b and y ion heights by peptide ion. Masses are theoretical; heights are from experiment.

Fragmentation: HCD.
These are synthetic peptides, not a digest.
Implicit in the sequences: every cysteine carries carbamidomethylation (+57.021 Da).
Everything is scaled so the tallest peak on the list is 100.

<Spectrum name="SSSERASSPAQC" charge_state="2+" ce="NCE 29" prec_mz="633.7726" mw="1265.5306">
<mz_array>175.071 179.048 307.107 378.144 396.678 445.204 475.197 480.723 544.752 562.229 618.284 705.316 792.348 960.438 1005.442 1088.497 1092.474</mz_array>
<intensity_array>9.0 77.0 28.0 4.0 2.0 5.0 51.0 11.0 10.0 5.0 4.0 12.0 91.0 100.0 8.0 84.0 10.0</intensity_array>
<label>"b2+" "y1+" "y2+" "y3+" "b8++" "b9++" "y4+" "b10++" "b11++" "y5+" "b6+" "b7+" "b8+" "b10+" "y9+" "b11+" "y10+"</label>
</Spectrum>

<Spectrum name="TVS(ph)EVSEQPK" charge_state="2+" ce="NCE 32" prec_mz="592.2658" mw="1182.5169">
<mz_array>147.113 201.123 244.166 368.122 372.224 501.267 588.299 687.367 816.410 983.408</mz_array>
<intensity_array>36.0 43.0 100.0 11.0 15.0 10.0 75.0 45.0 20.0 47.0</intensity_array>
<label>"y1+" "b2+" "y2+" "b3+" "y3+" "y4+" "y5+" "y6+" "y7+" "y8+"</label>
</Spectrum>

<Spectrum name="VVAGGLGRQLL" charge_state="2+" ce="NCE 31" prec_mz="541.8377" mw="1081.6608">
<mz_array>132.102 199.144 245.186 270.181 327.203 378.740 384.224 407.251 419.748 442.769 497.308 529.346 586.367 699.451 756.473 813.494 838.489 884.531 951.573 983.600</mz_array>
<intensity_array>5.0 50.0 2.0 8.0 2.0 1.0 2.0 1.0 3.0 3.0 2.0 2.0 19.0 5.0 9.0 31.0 4.0 100.0 1.0 5.0</intensity_array>
<label>"y1+" "b2+" "y2+" "b3+" "b4+" "y7++" "b5+" "y8++" "b9++" "y9++" "b6+" "y4+" "y5+" "y6+" "y7+" "y8+" "b9+" "y9+" "b10+" "y10+"</label>
</Spectrum>

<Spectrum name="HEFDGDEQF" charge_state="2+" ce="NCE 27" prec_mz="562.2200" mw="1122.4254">
<mz_array>166.086 267.109 294.145 351.130 414.177 415.651 529.204 586.226 701.253 830.295 958.354</mz_array>
<intensity_array>100.0 14.0 12.0 5.0 11.0 11.0 16.0 25.0 95.0 74.0 54.0</intensity_array>
<label>"y1+" "b2+" "y2+" "b6++" "b3+" "b7++" "b4+" "b5+" "b6+" "b7+" "b8+"</label>
</Spectrum>

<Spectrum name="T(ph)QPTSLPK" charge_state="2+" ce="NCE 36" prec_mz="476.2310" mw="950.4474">
<mz_array>147.113 244.166 321.695 357.250 444.282 545.329 642.382 770.441</mz_array>
<intensity_array>10.0 84.0 16.0 8.0 12.0 15.0 100.0 2.0</intensity_array>
<label>"y1+" "y2+" "y6++" "y3+" "y4+" "y5+" "y6+" "y7+"</label>
</Spectrum>

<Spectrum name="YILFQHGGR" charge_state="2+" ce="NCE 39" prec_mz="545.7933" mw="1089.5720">
<mz_array>175.119 213.614 232.140 277.155 289.162 351.178 390.239 407.720 426.221 554.279 701.348 814.432 927.516</mz_array>
<intensity_array>19.0 7.0 4.0 45.0 24.0 13.0 5.0 11.0 42.0 37.0 72.0 100.0 8.0</intensity_array>
<label>"y1+" "y4++" "y2+" "b2+" "y3+" "y6++" "b3+" "y7++" "y4+" "y5+" "y6+" "y7+" "y8+"</label>
</Spectrum>

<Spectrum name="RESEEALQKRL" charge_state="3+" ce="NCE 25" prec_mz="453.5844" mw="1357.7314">
<mz_array>208.653 272.682 286.151 288.203 316.138 329.224 351.656 364.742 373.183 408.198 416.298 429.264 502.226 537.301 544.357 601.822 614.326 631.268 657.441 702.305 728.478 815.389 857.520</mz_array>
<intensity_array>1.0 13.0 3.0 10.0 9.0 33.0 15.0 100.0 5.0 6.0 43.0 25.0 33.0 3.0 70.0 2.0 1.0 58.0 21.0 58.0 8.0 12.0 1.0</intensity_array>
<label>"y3++" "y4++" "b2+" "y2+" "b5++" "y5++" "b6++" "y6++" "b3+" "b7++" "y3+" "y7++" "b4+" "y9++" "y4+" "y10++" "b10++" "b5+" "y5+" "b6+" "y6+" "b7+" "y7+"</label>
</Spectrum>

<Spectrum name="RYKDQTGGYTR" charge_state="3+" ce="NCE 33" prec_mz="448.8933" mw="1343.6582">
<mz_array>175.119 220.119 276.167 277.140 282.150 320.172 327.664 346.180 396.704 439.230 448.267 496.251 535.257 553.273 563.294 654.321 691.352 782.379 897.406</mz_array>
<intensity_array>15.0 1.0 11.0 1.0 17.0 23.0 1.0 4.0 2.0 11.0 12.0 27.0 2.0 100.0 23.0 42.0 7.0 4.0 4.0</intensity_array>
<label>"y1+" "y3++" "y2+" "y5++" "b4++" "b2+" "y6++" "b5++" "b6++" "y3+" "b3+" "y4+" "b9++" "y5+" "b4+" "y6+" "b5+" "y7+" "y8+"</label>
</Spectrum>